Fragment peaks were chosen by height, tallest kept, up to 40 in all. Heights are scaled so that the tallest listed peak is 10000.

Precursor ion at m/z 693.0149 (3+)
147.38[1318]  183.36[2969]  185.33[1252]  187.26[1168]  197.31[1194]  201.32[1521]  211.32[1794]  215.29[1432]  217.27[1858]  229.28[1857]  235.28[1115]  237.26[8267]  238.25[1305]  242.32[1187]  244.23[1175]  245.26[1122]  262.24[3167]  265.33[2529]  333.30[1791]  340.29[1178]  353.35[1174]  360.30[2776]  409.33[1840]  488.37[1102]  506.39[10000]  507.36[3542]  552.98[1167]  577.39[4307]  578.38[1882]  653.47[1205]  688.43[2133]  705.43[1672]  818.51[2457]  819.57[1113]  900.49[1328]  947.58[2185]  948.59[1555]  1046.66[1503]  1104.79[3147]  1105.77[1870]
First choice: TYFGQYGTIVELQAPFDK (prob. 0.99)
Formula: C98H141N21O29; Theoretical neutral mass: 2076.0204 Da; Precursor error: +1.2 ppm; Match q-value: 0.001; From protein: RNA-binding protein squid (725626, A0A7M7GWU1); Position in protein: 159-176; Organism: Apis mellifera; Measured neutral mass: 2076.023 Da
Peak identities: 262.24 (y2) | 409.33 (y3) | 506.39 (y4) | 577.39 (y5) | 705.43 (y6) | 353.35 (y6(2+)) | 818.51 (y7) | 947.58 (y8) | 1046.66 (y9) | 265.33 (b2) | 244.23 (y2-H2O) | 488.37 (y4-H2O) | 688.43 (y6-NH3) | 900.49 (b8-H2O) | 237.26 (a2) | 507.36 (y4 iso1) | 578.38 (y5 iso1) | 819.57 (y7 iso1) | 948.59 (y8 iso1)

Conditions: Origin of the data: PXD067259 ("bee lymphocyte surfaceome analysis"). Sample from Apis mellifera. Hemolymph hemocytes pelleted, washed with EDTA-DPBS or EDTA-ABC, cell-surface shaving with trypsin 1 h at 37°C, supernatant further digested 16 h, Omix tip cleanup; nano LC (uPAC column) on Orbitrap Exploris 240, 60 min DDA shotgun. The sample: material: hemocytes; extract: cell-surface tryptic shaving peptides. The enzyme used for digestion was trypsin. Setup: Orbitrap Exploris 240, HCD. Low-resolution MS/MS; allow 0.5 m/z on fragment masses.